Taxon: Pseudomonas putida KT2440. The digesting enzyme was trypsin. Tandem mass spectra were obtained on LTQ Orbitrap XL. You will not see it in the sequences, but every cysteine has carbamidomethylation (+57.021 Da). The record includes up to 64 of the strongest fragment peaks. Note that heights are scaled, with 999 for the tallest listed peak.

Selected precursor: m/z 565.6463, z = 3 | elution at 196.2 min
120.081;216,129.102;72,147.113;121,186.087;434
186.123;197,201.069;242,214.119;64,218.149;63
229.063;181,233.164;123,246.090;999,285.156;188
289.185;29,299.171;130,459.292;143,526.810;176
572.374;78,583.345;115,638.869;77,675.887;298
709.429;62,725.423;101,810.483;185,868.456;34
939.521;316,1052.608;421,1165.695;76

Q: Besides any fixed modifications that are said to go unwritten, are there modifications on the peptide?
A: No modifications to list.

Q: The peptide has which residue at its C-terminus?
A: Lysine, written K.

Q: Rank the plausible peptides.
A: {"MNVGQILETHLGLAAK": 0.99}

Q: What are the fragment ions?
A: 246.090 b2+; 186.087 internal-GQ; 1052.608 y10+; 939.521 y9+; 675.887 y13++; 186.123 internal-NV-CO; 285.156 internal-VGQ; 810.483 y8+; 229.063 b2-NH3+; 526.810 y10++; 459.292 y5+; 299.171 internal-GQI; 147.113 y1+; 583.345 y11++; 725.423 y14++; 572.374 y6+; 638.869 y12-NH3++; 1165.695 y11+; 129.102 y1-H2O+; 214.119 internal-NV; 218.149 y2+; 709.429 y7+; 289.185 y3+

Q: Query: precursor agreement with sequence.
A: Against the calculated m/z of 565.6468, the error is -0.9 ppm.

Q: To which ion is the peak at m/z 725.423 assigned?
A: The peak at m/z 725.423 comes from y14++, that is, the last 14 residues (VGQILETHLGLAAK), charge 2+.